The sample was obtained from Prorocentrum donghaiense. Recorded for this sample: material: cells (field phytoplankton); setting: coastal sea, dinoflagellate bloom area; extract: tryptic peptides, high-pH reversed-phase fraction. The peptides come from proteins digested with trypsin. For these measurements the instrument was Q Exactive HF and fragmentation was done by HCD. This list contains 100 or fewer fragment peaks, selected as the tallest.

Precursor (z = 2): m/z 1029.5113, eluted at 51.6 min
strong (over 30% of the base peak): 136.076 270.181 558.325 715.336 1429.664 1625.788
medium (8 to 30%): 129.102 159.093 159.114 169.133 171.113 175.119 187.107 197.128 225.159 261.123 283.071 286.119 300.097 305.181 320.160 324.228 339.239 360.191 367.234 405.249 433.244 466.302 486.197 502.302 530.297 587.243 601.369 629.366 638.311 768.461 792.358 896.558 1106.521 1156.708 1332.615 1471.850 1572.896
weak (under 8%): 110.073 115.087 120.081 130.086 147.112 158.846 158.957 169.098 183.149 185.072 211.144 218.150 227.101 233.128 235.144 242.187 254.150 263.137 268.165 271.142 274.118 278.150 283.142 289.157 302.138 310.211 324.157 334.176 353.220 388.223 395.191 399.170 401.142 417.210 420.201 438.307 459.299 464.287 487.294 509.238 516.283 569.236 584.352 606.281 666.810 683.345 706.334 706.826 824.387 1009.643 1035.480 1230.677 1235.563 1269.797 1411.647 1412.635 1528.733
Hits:
* LGVYPVPPEANIW[Oxidation]WMNR - 75%
* LGVYPVPPEANIWWM[Oxidation]NR - 15%
The fragments leave the site open.
Measured neutral mass: 2057.008 Da
Marked peaks for the first candidate: 175.119: y1 | 420.201: y3 | 606.281: y4 | 1035.480: y7 | 1106.521: y8 | 1235.563: y9 | 1332.615: y10 | 666.810: y10 2+ | 1429.664: y11 | 715.336: y11 2+ | 1528.733: y12 | 1625.788: y13 | 171.113: b2 | 270.181: b3 | 433.244: b4 | 530.297: b5 | 629.366: b6 | 1411.647: y11-H2O | 1412.635: y11-NH3 | 706.334: y11-H2O 2+ | 706.826: y11-NH3 2+ | 242.187: a3 | 405.249: a4 | 502.302: a5 | 601.369: a6 | 169.133: internal PV-CO | 197.128: internal PV | 227.101: internal PE | 233.128: internal YP-CO | 235.144: internal VY-CO | 261.123: internal YP | 263.137: internal VY | 320.160: internal GVY | 324.157: internal PPE | 360.191: internal VYP | 395.191: internal PPEA | 417.210: internal GVYP | 509.238: internal PPEAN | 136.076: immonium Y | 159.093: immonium W